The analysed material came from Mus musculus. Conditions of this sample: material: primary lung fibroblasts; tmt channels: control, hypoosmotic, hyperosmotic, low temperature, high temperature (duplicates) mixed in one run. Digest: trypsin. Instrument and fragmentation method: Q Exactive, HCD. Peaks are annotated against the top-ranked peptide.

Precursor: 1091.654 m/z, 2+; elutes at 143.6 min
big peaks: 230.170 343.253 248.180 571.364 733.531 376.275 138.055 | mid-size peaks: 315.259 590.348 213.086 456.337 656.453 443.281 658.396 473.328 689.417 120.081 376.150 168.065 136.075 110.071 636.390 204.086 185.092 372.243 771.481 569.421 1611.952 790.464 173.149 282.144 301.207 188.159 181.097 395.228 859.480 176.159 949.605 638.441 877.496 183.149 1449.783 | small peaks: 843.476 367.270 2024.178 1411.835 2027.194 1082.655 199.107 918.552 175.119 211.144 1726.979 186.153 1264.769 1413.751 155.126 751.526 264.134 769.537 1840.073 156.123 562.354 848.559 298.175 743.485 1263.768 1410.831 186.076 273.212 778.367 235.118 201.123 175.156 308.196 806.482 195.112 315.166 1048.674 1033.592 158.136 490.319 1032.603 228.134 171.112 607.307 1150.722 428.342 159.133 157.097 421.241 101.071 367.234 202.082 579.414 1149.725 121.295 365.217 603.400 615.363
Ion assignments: 376.275 = y(1); 733.531 = y(2); 848.559 = y(3); 949.605 = y(4); 1048.674 = y(5); 1149.725 = y(6); 1264.769 = y(7); 1411.835 = y(8); 1611.952 = y(10); 806.482 = y(10)^2; 1726.979 = y(11); 1840.073 = y(12); 343.253 = b(1); 456.337 = b(2); 571.364 = b(3); 658.396 = b(4); 771.481 = b(5); 918.552 = b(6); 1033.592 = b(7); 1449.783 = b(11); 315.259 = a(1); 428.342 = a(2); 743.485 = a(5); 1082.655 = precursor-H2O^2; 120.081 = imm(F); 230.170 = cleaved tag; 1150.722 = y(6)+i
Top candidate: [TMT6plex]-IIDSLFN[Deamidated]TVTDK[TMT6plex]K[TMT6plex]
Assignment confidence: moderate
Lower-ranked matches: [TMT6plex]-IIDSLFNTVTDK[TMT6plex]K[TMT6plex] as its M+1 isotope [very low]
The extra dalton could be deamidation or an isotope peak.
Protein match: UDP-glucose 6-dehydrogenase (Ugdh, O70475)
Protein positions: 318-330
Protein's organism: Mus musculus
Measured neutral mass: 2181.293 Da